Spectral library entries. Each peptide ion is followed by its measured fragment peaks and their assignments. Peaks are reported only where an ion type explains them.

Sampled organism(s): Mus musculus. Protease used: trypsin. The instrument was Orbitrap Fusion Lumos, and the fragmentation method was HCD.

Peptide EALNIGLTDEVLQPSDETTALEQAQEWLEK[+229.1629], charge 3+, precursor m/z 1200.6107
1. 173.092/57 (a2)
2. 183.076/64 (b2-H2O)
3. 185.092/64 (internal-PS)
4. 200.103/79 (internal-QA)
5. 200.139/79 (internal-LN-CO)
6. 201.087/86 (b2)
7. 217.082/53 (internal-TD)
8. 228.134/219 (internal-LN)
9. 230.170/325 (cleaved tag)
10. 240.098/110 (internal-EQ-H2O)
11. 243.134/74 (internal-LE)
12. 245.077/118 (internal-DE)
13. 258.108/112 (internal-EQ)
14. 282.109/90 (internal-PSD-H2O)
15. 285.156/52 (internal-NIG)
16. 296.161/53 (b3-H2O)
17. 299.172/53 (internal-ALN)
18. 300.119/241 (internal-PSD)
19. 311.135/90 (internal-EQA-H2O)
20. 314.171/105 (b3)
21. 329.146/72 (internal-EQA)
22. 344.145/58 (internal-DEV)
23. 346.125/108 (internal-TDE)
24. 371.193/64 (internal-LEQ)
25. 376.276/899 (y1)
26. 410.204/104 (b4-H2O)
27. 428.214/209 (b4)
28. 429.162/418 (internal-PSDE)
29. 445.193/99 (internal-TDEV)
30. 487.308/89 (y2-H2O)
31. 505.319/999 (y2)
32. 523.288/168 (b5-H2O)
33. 524.271/58 (b5-NH3)
34. 530.210/153 (internal-PSDET)
35. 541.299/156 (b5)
36. 580.309/116 (b6-H2O)
37. 581.293/136 (b6-NH3)
38. 598.320/72 (b6)
39. 618.403/868 (y3)
40. 631.257/60 (internal-PSDETT)
41. 694.378/98 (b7-NH3)
42. 711.404/58 (b7)
43. 804.482/935 (y4)
44. 915.514/137 (y5-H2O)
45. 933.524/485 (y5)
46. 1038.513/52 (b10-H2O)
47. 1039.503/79 (b10-NH3)
48. 1043.573/59 (y6-H2O)
49. 1044.560/187 (y6-NH3)
50. 1056.521/101 (b10)
51. 1061.582/485 (y6)
52. 1132.620/556 (y7)
53. 1155.589/74 (b11)
54. 1156.590/85 (b11 isotope)
55. 1242.668/54 (y8-H2O)
56. 1243.658/165 (y8-NH3)
57. 1260.678/245 (y8)
58. 1371.709/69 (y9-H2O)
59. 1372.709/102 (y9-H2O isotope)
60. 1389.720/320 (y9)
61. 1502.804/180 (y10)
62. 1573.841/89 (y11)
63. 1574.845/110 (y11 isotope)
Certainty: 0.99

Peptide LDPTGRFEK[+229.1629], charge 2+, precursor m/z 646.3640
1. 171.113/25 (internal-PT-CO)
2. 199.108/15 (internal-PT)
3. 230.170/102 (cleaved tag)
4. 376.276/67 (y1)
5. 396.234/11 (y4-NH3++)
6. 412.230/32 (internal-PTGR)
7. 433.259/13 (y5++)
8. 505.319/54 (y2)
9. 523.304/51 (y7-H2O++)
10. 523.796/98 (y7-NH3++)
11. 532.309/999 (y7++)
12. 581.309/17 (y8-NH3++)
13. 652.387/114 (y3)
14. 688.341/33 (internal-PTGRFE)
15. 791.461/15 (y4-NH3)
16. 848.483/82 (y5-NH3)
17. 888.459/45 (a8)
18. 916.453/11 (b8)
19. 949.530/70 (y6-NH3)
20. 1046.582/18 (y7-NH3)
21. 1063.610/18 (y7)
Certainty: 0.98

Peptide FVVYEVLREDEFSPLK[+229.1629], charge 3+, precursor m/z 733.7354
1. 120.081/999 (immonium F)
2. 136.076/124 (immonium Y)
3. 185.092/40 (internal-SP)
4. 219.149/798 (a2)
5. 230.170/327 (cleaved tag)
6. 235.144/98 (internal-VY-CO)
7. 247.144/465 (b2)
8. 263.139/71 (internal-VY)
9. 277.119/57 (internal-EF)
10. 293.113/96 (internal-YE)
11. 293.710/161 (y3++)
12. 298.176/33 (internal-SPL)
13. 346.213/70 (b3)
14. 376.276/727 (y1)
15. 392.182/112 (internal-VYE)
16. 489.360/389 (y2)
17. 491.250/32 (internal-VVYE)
18. 586.413/698 (y3)
19. 673.445/230 (y4)
20. 731.909/52 (y10++)
21. 781.443/58 (y11++)
22. 820.513/86 (y5)
23. 845.963/75 (y12++)
24. 847.415/34 (b14-NH3++)
25. 927.496/135 (y13++)
26. 949.557/74 (y6)
27. 977.030/119 (y14++)
28. 1193.622/41 (y8)
29. 1194.625/42 (y8 isotope)
30. 1250.642/116 (b10)
31. 1251.644/164 (b10 isotope)
32. 1351.688/50 (a11)
33. 1379.683/127 (b11)
34. 1380.686/196 (b11 isotope)
Certainty: 0.99